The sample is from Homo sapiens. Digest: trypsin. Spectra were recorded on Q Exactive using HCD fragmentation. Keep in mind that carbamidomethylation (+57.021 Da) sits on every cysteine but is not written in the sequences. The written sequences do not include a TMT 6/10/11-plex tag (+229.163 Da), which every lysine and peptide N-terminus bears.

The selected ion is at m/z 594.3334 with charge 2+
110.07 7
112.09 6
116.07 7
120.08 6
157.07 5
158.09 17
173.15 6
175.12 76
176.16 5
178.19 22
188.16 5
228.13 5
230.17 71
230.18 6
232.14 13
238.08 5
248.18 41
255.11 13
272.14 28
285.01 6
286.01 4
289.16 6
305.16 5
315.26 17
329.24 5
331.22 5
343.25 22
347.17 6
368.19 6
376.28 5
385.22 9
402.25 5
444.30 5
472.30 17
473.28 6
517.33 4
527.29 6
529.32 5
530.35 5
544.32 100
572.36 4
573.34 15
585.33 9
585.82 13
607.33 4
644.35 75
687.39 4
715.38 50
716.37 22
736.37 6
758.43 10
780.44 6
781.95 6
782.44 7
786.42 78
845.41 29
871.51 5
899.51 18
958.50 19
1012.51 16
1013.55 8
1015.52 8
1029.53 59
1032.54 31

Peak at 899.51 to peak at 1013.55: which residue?
Gap: 114.04 | Match: asparagine (N) | Residue mass: 114.04

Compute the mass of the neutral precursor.
1186.652 Da; that is (m/z − 1.00728) times 2.

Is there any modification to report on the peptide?
No, none.

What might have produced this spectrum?
LEGDAALNR, 0.99

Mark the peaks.
112.09 [R-NH3 immonium], 158.09 [y1-NH3], 175.12 [y1], 228.13 [int(LN)], 230.17 [tag ion], 272.14 [y2-NH3], 289.16 [y2], 315.26 [a1], 343.25 [b1], 385.22 [y3-NH3], 402.25 [y3], 444.30 [a2], 472.30 [b2], 473.28 [y4], 527.29 [y5-NH3], 529.32 [b3], 544.32 [y5], 585.33 [precursor-H2O++], 585.82 [precursor-NH3++], 644.35 [b4], 687.39 [a5], 715.38 [b5], 716.37 [y7], 758.43 [a6], 786.42 [b6], 845.41 [y8], 871.51 [a7], 899.51 [b7], 1013.55 [b8]

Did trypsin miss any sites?
No missed cleavages.

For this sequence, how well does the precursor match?
Since the calculated m/z is 594.3327, the error works out to +1.1 ppm.

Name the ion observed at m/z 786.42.
m/z 786.42 is assigned as b6, that is, the first 6 residues (LEGDAA), charge 1+.

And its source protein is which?
Protein SGT1 homolog (SUGT1, Q9Y2Z0), residues 303 to 311.